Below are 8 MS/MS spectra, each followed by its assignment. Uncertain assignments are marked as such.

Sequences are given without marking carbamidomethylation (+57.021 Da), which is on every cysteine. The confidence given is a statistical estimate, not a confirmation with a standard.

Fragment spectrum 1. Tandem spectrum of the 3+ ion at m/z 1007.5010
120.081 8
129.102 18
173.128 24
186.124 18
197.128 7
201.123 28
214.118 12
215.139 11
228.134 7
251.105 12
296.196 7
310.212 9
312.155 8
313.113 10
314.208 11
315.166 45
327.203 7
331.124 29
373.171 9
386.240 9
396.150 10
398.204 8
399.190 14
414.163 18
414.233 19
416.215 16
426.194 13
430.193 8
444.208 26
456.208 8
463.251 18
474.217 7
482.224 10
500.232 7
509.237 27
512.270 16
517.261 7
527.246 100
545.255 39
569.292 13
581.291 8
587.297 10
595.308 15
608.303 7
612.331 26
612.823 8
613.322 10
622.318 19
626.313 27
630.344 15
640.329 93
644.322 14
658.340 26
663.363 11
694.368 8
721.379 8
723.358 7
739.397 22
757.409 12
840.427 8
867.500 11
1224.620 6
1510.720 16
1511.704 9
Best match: SLNVLSGPGEDAEIKPENCFTVTVGASTK 0.60
Measured neutral mass: 3019.481 Da
Ions assigned:
120.081 8 immonium F
129.102 18 y1-H2O
173.128 24 a2
186.124 18 n/a
197.128 7 n/a
201.123 28 b2
214.118 12 n/a
215.139 11 n/a
228.134 7 n/a
251.105 12 n/a
296.196 7 n/a
310.212 9 n/a
312.155 8 n/a
313.113 10 n/a
314.208 11 n/a
315.166 45 b3
327.203 7 n/a
331.124 29 n/a
373.171 9 n/a
386.240 9 a4
396.150 10 n/a
398.204 8 n/a
399.190 14 n/a
414.163 18 n/a
414.233 19 b4
416.215 16 n/a
426.194 13 n/a
430.193 8 n/a
444.208 26 n/a
456.208 8 n/a
463.251 18 y5
474.217 7 n/a
482.224 10 n/a
500.232 7 n/a
509.237 27 n/a
512.270 16 n/a
517.261 7 n/a
527.246 100 n/a
545.255 39 n/a
569.292 13 n/a
581.291 8 n/a
587.297 10 n/a
595.308 15 n/a
608.303 7 n/a
612.331 26 n/a
612.823 8 n/a
613.322 10 n/a
622.318 19 n/a
626.313 27 n/a
630.344 15 n/a
640.329 93 n/a
644.322 14 n/a
658.340 26 n/a
663.363 11 y7
694.368 8 n/a
721.379 8 n/a
723.358 7 n/a
739.397 22 n/a
757.409 12 n/a
840.427 8 n/a
867.500 11 n/a
1224.620 6 n/a
1510.720 16 y14
1511.704 9 n/a

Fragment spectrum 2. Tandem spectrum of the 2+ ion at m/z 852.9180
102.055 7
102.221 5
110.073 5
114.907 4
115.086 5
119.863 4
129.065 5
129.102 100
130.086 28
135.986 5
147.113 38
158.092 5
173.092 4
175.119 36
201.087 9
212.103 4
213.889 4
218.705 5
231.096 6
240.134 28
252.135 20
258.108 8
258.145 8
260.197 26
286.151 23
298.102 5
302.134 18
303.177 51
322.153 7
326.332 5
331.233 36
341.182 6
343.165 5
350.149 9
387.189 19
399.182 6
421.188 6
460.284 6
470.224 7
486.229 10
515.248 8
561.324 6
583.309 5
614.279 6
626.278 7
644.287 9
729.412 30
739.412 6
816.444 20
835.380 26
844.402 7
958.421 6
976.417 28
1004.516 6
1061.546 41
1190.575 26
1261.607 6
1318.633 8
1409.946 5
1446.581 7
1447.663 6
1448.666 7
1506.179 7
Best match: KEEGAEGSTSPATEALK 0.99
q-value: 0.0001
Measured neutral mass: 1703.821 Da
Ions assigned:
102.055 7 immonium E
102.221 5 n/a
110.073 5 n/a
114.907 4 n/a
115.086 5 n/a
119.863 4 n/a
129.065 5 GA internal
129.102 100 y1-H2O
130.086 28 y1-NH3
135.986 5 n/a
147.113 38 y1
158.092 5 n/a
173.092 4 AT internal
175.119 36 n/a
201.087 9 AE internal
212.103 4 n/a
213.889 4 n/a
218.705 5 n/a
231.096 6 TE internal
240.134 28 b2-H2O
252.135 20 n/a
258.108 8 EGA internal
258.145 8 b2
260.197 26 y2
286.151 23 n/a
298.102 5 n/a
302.134 18 ATE internal
303.177 51 n/a
322.153 7 n/a
326.332 5 n/a
331.233 36 y3
341.182 6 n/a
343.165 5 n/a
350.149 9 n/a
387.189 19 b3
399.182 6 n/a
421.188 6 n/a
460.284 6 y4
470.224 7 PATEA internal
486.229 10 n/a
515.248 8 b5
561.324 6 y5
583.309 5 PATEAL internal
614.279 6 b13-H2O++
626.278 7 b6-H2O
644.287 9 b6
729.412 30 y7
739.412 6 n/a
816.444 20 y8
835.380 26 n/a
844.402 7 p-NH3++
958.421 6 b10-H2O
976.417 28 b10
1004.516 6 y10
1061.546 41 y11
1190.575 26 y12
1261.607 6 y13
1318.633 8 y14
1409.946 5 n/a
1446.581 7 n/a
1447.663 6 y15
1448.666 7 y15 isotope
1506.179 7 n/a

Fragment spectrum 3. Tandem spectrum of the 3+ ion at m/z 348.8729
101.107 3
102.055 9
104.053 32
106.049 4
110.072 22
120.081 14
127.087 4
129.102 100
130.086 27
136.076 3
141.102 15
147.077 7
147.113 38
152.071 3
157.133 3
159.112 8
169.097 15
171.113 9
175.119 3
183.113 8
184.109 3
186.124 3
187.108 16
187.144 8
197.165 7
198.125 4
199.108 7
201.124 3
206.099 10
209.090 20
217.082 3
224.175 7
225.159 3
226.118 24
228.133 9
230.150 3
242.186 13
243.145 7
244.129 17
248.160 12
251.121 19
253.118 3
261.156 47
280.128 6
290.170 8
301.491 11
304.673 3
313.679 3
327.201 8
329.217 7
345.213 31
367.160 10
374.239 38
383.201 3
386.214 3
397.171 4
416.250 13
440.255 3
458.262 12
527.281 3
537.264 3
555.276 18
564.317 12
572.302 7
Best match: KLSENVLNK 0.99
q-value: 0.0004
Measured neutral mass: 1043.597 Da
Ions assigned:
101.107 3 a1
102.055 9 immonium E
104.053 32 n/a
106.049 4 n/a
110.072 22 n/a
120.081 14 n/a
127.087 4 n/a
129.102 100 y1-H2O
130.086 27 y1-NH3
136.076 3 n/a
141.102 15 n/a
147.077 7 n/a
147.113 38 y1
152.071 3 n/a
157.133 3 n/a
159.112 8 n/a
169.097 15 n/a
171.113 9 n/a
175.119 3 n/a
183.113 8 n/a
184.109 3 n/a
186.124 3 n/a
187.108 16 n/a
187.144 8 n/a
197.165 7 n/a
198.125 4 n/a
199.108 7 n/a
201.124 3 n/a
206.099 10 n/a
209.090 20 n/a
217.082 3 n/a
224.175 7 b2-H2O
225.159 3 b2-NH3
226.118 24 n/a
228.133 9 n/a
230.150 3 n/a
242.186 13 b2
243.145 7 y2-H2O
244.129 17 y2-NH3
248.160 12 n/a
251.121 19 n/a
253.118 3 n/a
261.156 47 y2
280.128 6 n/a
290.170 8 n/a
301.491 11 n/a
304.673 3 n/a
313.679 3 n/a
327.201 8 NVL internal
329.217 7 b3
345.213 31 n/a
367.160 10 n/a
374.239 38 y3
383.201 3 n/a
386.214 3 n/a
397.171 4 n/a
416.250 13 n/a
440.255 3 b4-H2O
458.262 12 b4
527.281 3 n/a
537.264 3 n/a
555.276 18 b5-NH3
564.317 12 n/a
572.302 7 b5

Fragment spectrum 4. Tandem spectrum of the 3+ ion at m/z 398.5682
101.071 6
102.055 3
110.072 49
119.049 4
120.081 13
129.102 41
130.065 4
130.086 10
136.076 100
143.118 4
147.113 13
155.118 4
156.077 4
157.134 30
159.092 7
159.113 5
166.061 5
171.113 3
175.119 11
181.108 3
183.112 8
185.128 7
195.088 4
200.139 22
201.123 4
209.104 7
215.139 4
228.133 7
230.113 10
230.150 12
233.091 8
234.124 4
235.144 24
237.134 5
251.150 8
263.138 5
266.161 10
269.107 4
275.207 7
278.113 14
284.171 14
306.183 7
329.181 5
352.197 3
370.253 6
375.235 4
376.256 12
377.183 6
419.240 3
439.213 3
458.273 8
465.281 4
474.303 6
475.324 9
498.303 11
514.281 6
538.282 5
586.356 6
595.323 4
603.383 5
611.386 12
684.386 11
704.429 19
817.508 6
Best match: VYNLTQVTKK 0.99
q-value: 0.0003
Measured neutral mass: 1192.683 Da
Ions assigned:
101.071 6 immonium Q
102.055 3 n/a
110.072 49 n/a
119.049 4 n/a
120.081 13 n/a
129.102 41 y1-H2O
130.065 4 n/a
130.086 10 y1-NH3
136.076 100 immonium Y
143.118 4 n/a
147.113 13 y1
155.118 4 n/a
156.077 4 n/a
157.134 30 n/a
159.092 7 n/a
159.113 5 n/a
166.061 5 n/a
171.113 3 n/a
175.119 11 n/a
181.108 3 n/a
183.112 8 n/a
185.128 7 n/a
195.088 4 n/a
200.139 22 n/a
201.123 4 n/a
209.104 7 n/a
215.139 4 n/a
228.133 7 n/a
230.113 10 n/a
230.150 12 n/a
233.091 8 n/a
234.124 4 n/a
235.144 24 a2
237.134 5 n/a
251.150 8 n/a
263.138 5 b2
266.161 10 n/a
269.107 4 n/a
275.207 7 y2
278.113 14 n/a
284.171 14 n/a
306.183 7 n/a
329.181 5 NLT internal
352.197 3 n/a
370.253 6 n/a
375.235 4 n/a
376.256 12 y3
377.183 6 b3
419.240 3 n/a
439.213 3 n/a
458.273 8 n/a
465.281 4 n/a
474.303 6 n/a
475.324 9 y4
498.303 11 n/a
514.281 6 n/a
538.282 5 n/a
586.356 6 y5-NH3
595.323 4 n/a
603.383 5 y5
611.386 12 n/a
684.386 11 n/a
704.429 19 y6
817.508 6 y7

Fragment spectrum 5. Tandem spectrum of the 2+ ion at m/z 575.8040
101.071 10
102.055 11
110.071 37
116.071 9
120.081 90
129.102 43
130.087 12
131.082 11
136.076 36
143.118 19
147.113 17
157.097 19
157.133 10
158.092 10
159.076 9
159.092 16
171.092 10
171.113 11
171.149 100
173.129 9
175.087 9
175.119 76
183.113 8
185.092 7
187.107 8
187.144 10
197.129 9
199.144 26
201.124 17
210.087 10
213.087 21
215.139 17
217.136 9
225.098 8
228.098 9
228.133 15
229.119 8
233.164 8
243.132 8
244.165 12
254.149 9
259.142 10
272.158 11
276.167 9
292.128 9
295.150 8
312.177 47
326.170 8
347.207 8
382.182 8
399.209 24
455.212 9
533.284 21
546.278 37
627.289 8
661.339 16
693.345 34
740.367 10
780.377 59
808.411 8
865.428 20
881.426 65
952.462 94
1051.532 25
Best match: VGLTSFFSHR 0.99
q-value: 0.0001
Measured neutral mass: 1149.593 Da
Ions assigned:
101.071 10 n/a
102.055 11 n/a
110.071 37 immonium H
116.071 9 n/a
120.081 90 immonium F
129.102 43 a2
130.087 12 n/a
131.082 11 n/a
136.076 36 n/a
143.118 19 GL-CO internal
147.113 17 n/a
157.097 19 b2
157.133 10 n/a
158.092 10 y1-NH3
159.076 9 n/a
159.092 16 n/a
171.092 10 n/a
171.113 11 GL internal
171.149 100 n/a
173.129 9 n/a
175.087 9 n/a
175.119 76 y1
183.113 8 n/a
185.092 7 n/a
187.107 8 n/a
187.144 10 LT-CO internal
197.129 9 LT-H2O internal
199.144 26 n/a
201.124 17 n/a
210.087 10 n/a
213.087 21 n/a
215.139 17 LT internal
217.136 9 n/a
225.098 8 SH internal
228.098 9 n/a
228.133 15 n/a
229.119 8 n/a
233.164 8 n/a
243.132 8 n/a
244.165 12 n/a
254.149 9 GLT-H2O internal
259.142 10 n/a
272.158 11 GLT internal
276.167 9 n/a
292.128 9 n/a
295.150 8 y2-NH3
312.177 47 y2
326.170 8 n/a
347.207 8 n/a
382.182 8 y3-NH3
399.209 24 y3
455.212 9 n/a
533.284 21 n/a
546.278 37 y4
627.289 8 n/a
661.339 16 n/a
693.345 34 y5
740.367 10 n/a
780.377 59 y6
808.411 8 n/a
865.428 20 n/a
881.426 65 y7
952.462 94 n/a
1051.532 25 y9

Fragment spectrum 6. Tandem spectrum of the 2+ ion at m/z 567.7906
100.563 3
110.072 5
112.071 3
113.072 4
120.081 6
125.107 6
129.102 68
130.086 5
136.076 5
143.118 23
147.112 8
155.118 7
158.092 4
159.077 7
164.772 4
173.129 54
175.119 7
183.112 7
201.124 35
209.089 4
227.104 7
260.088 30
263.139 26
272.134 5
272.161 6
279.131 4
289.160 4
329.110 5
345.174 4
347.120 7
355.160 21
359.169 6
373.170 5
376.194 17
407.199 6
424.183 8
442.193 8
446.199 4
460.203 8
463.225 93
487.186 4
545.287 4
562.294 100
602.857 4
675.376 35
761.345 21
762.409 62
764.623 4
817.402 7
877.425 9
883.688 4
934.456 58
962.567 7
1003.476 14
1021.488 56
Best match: LSGDSLVSSGGR 0.99
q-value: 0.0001
Measured neutral mass: 1133.567 Da
Ions assigned:
100.563 3 n/a
110.072 5 n/a
112.071 3 n/a
113.072 4 n/a
120.081 6 n/a
125.107 6 n/a
129.102 68 n/a
130.086 5 n/a
136.076 5 n/a
143.118 23 n/a
147.112 8 n/a
155.118 7 n/a
158.092 4 y1-NH3
159.077 7 n/a
164.772 4 n/a
173.129 54 a2
175.119 7 y1
183.112 7 b2-H2O
201.124 35 b2
209.089 4 n/a
227.104 7 n/a
260.088 30 SGD internal
263.139 26 n/a
272.134 5 y3-NH3
272.161 6 n/a
279.131 4 n/a
289.160 4 y3
329.110 5 n/a
345.174 4 a4
347.120 7 SGDS internal
355.160 21 b4-H2O
359.169 6 y4-NH3
373.170 5 b4
376.194 17 y4
407.199 6 n/a
424.183 8 n/a
442.193 8 b5-H2O
446.199 4 y5-NH3
460.203 8 b5
463.225 93 y5
487.186 4 n/a
545.287 4 n/a
562.294 100 y6
602.857 4 n/a
675.376 35 y7
761.345 21 n/a
762.409 62 y8
764.623 4 n/a
817.402 7 n/a
877.425 9 n/a
883.688 4 n/a
934.456 58 y10
962.567 7 n/a
1003.476 14 y11-H2O
1021.488 56 y11

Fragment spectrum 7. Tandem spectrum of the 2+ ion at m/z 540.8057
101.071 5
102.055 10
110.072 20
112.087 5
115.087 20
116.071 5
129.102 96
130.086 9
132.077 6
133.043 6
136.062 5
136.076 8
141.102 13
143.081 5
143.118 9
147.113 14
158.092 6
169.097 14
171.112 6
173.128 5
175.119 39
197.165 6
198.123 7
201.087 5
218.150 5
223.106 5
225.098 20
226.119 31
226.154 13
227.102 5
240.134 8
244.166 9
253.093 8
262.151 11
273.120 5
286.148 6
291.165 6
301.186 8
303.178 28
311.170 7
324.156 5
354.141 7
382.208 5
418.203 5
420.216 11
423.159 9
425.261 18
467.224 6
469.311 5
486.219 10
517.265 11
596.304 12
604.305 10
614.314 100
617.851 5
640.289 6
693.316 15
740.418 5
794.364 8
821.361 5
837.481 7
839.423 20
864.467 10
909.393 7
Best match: KLPQPPEGSK 0.99
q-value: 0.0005
Measured neutral mass: 1079.597 Da
Ions assigned:
101.071 5 immonium Q
102.055 10 immonium E
110.072 20 n/a
112.087 5 n/a
115.087 20 n/a
116.071 5 n/a
129.102 96 y1-H2O
130.086 9 y1-NH3
132.077 6 n/a
133.043 6 n/a
136.062 5 n/a
136.076 8 n/a
141.102 13 n/a
143.081 5 n/a
143.118 9 n/a
147.113 14 y1
158.092 6 n/a
169.097 14 n/a
171.112 6 n/a
173.128 5 n/a
175.119 39 n/a
197.165 6 n/a
198.123 7 n/a
201.087 5 n/a
218.150 5 n/a
223.106 5 n/a
225.098 20 n/a
226.119 31 n/a
226.154 13 n/a
227.102 5 n/a
240.134 8 n/a
244.166 9 n/a
253.093 8 n/a
262.151 11 n/a
273.120 5 n/a
286.148 6 n/a
291.165 6 y3
301.186 8 n/a
303.178 28 n/a
311.170 7 n/a
324.156 5 PPE internal
354.141 7 n/a
382.208 5 n/a
418.203 5 n/a
420.216 11 y4
423.159 9 n/a
425.261 18 n/a
467.224 6 n/a
469.311 5 n/a
486.219 10 n/a
517.265 11 y5
596.304 12 y6-H2O
604.305 10 n/a
614.314 100 y6
617.851 5 n/a
640.289 6 n/a
693.316 15 n/a
740.418 5 n/a
794.364 8 n/a
821.361 5 n/a
837.481 7 n/a
839.423 20 y8
864.467 10 n/a
909.393 7 n/a

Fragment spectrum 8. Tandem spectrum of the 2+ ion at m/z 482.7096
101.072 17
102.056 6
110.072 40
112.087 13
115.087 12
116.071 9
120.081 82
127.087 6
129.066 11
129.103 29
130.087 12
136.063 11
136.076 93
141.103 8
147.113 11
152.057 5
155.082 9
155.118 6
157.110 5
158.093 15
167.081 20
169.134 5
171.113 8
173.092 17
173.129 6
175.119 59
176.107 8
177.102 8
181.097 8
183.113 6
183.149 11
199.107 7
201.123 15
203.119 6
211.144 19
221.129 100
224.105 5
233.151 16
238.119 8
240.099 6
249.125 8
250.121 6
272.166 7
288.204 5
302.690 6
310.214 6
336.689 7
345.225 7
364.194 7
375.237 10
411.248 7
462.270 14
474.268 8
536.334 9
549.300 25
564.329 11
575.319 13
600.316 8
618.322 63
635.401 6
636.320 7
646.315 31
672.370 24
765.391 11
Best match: TFS[Phospho]SSSLR 0.98
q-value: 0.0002
Measured neutral mass: 963.405 Da
Ions assigned:
101.072 17 n/a
102.056 6 n/a
110.072 40 n/a
112.087 13 immonium R-NH3
115.087 12 n/a
116.071 9 n/a
120.081 82 immonium F
127.087 6 n/a
129.066 11 n/a
129.103 29 n/a
130.087 12 n/a
136.063 11 n/a
136.076 93 n/a
141.103 8 n/a
147.113 11 n/a
152.057 5 n/a
155.082 9 n/a
155.118 6 n/a
157.110 5 y1-H2O
158.093 15 y1-NH3
167.081 20 n/a
169.134 5 n/a
171.113 8 n/a
173.092 17 n/a
173.129 6 n/a
175.119 59 y1
176.107 8 n/a
177.102 8 n/a
181.097 8 n/a
183.113 6 n/a
183.149 11 n/a
199.107 7 n/a
201.123 15 n/a
203.119 6 n/a
211.144 19 n/a
221.129 100 a2
224.105 5 n/a
233.151 16 n/a
238.119 8 n/a
240.099 6 n/a
249.125 8 b2
250.121 6 n/a
272.166 7 n/a
288.204 5 y2
302.690 6 n/a
310.214 6 n/a
336.689 7 n/a
345.225 7 n/a
364.194 7 n/a
375.237 10 y3
411.248 7 n/a
462.270 14 y4
474.268 8 n/a
536.334 9 n/a
549.300 25 y5
564.329 11 n/a
575.319 13 n/a
600.316 8 n/a
618.322 63 y6-H3PO4
635.401 6 n/a
636.320 7 n/a
646.315 31 n/a
672.370 24 n/a
765.391 11 y7-H3PO4

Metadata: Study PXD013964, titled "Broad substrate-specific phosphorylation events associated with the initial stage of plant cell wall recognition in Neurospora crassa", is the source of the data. Sample from Neurospora crassa. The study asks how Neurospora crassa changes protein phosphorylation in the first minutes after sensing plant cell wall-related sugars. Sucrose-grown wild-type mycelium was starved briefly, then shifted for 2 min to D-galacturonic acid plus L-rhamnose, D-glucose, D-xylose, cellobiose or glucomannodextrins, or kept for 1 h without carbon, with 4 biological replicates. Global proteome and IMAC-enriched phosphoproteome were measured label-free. The proteins were cleaved with trypsin. The instrument was Q Exactive.